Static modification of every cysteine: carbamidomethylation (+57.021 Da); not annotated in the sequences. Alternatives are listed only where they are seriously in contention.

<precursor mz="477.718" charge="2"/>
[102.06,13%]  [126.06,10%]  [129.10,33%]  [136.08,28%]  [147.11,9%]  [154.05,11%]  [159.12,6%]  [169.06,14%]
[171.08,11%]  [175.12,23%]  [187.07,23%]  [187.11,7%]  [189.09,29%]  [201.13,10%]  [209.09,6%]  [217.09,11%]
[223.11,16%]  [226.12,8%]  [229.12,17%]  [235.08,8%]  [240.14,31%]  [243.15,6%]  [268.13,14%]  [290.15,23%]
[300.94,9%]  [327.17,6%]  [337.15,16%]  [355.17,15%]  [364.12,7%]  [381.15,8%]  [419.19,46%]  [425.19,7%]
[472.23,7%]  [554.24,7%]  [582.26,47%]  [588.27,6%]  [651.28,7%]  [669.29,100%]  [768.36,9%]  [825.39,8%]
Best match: EGVSYEDR
Match confidence: 0.99
Other possibilities: none found
PTMs: none | Theoretical neutral mass: 953.4090 Da | Explained intensity: 57% | Bond coverage: 7 of 7 | Protein: Endolytic murein transglycosylase (mltG, A0AAW9K061) | Protein positions: 266-273 | Organism: Carnobacterium maltaromaticum | Measured neutral mass: 953.421 Da | Order not shown by the fragments: none
Matched peaks: 102.06: a1 | 136.08: Imm-Y | 159.12: internal VS-CO | 169.06: b2-H2O | 175.12: y1 | 187.07: b2 | 187.11: internal VS | 268.13: b3-H2O | 290.15: y2 | 355.17: b4-H2O | 419.19: y3 | 582.26: y4 | 651.28: y5-H2O | 669.29: y5 | 768.36: y6 | 825.39: y7

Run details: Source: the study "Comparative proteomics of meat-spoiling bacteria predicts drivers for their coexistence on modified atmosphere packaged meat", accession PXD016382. The sample: material: bacterial cells; medium: meat simulation medium; time: exponential growth phase. The protease used was trypsin. Instrument: Q Exactive HF-X, HCD.